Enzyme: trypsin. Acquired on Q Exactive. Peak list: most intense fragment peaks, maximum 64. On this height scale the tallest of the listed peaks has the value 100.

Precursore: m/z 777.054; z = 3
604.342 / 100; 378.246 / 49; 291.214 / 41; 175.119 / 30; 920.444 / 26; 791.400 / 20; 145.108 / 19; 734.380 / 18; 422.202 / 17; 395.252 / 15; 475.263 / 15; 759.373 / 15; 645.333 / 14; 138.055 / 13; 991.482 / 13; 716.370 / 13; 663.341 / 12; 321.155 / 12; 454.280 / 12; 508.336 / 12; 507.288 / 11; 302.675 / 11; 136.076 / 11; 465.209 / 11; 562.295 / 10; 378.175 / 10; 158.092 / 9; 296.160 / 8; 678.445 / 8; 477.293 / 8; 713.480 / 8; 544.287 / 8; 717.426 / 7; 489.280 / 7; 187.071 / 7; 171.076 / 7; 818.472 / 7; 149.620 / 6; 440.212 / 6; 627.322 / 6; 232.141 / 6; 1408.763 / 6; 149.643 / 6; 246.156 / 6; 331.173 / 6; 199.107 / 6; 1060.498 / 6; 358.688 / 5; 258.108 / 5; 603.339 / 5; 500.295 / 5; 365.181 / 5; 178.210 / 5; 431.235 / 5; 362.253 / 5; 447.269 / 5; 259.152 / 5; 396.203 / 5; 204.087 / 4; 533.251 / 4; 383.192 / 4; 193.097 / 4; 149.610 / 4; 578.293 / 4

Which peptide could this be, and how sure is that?
(itraq4)-TTQSTAGEASTSNMTIPESK(itraq4) 0.99

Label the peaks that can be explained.
y1 291.214; y2 378.246; y3 507.288; y4 604.342; y4²⁺ 302.675; y5 717.426; y6 818.472; b1 246.156; b3 475.263; b4 562.295; b5 663.341; b6 734.380; b7 791.400; b8 920.444; b9 991.482; y3-H2O 489.280; b4-H2O 544.287; b5-H2O 645.333; b6-H2O 716.370; b10-H2O 1060.498; a3 447.269; internal-GE 187.071; internal-AGE 258.108; intact tag 145.108

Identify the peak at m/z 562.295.
Assignment for m/z 562.295: b4, i.e. the first 4 residues (TTQS), charge 1+.

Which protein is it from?
Isoform 2 of ATP-dependent 6-phosphofructokinase, muscle type (Pfkm, P47857-2), residues 23 to 42 (shared; other genes: 1).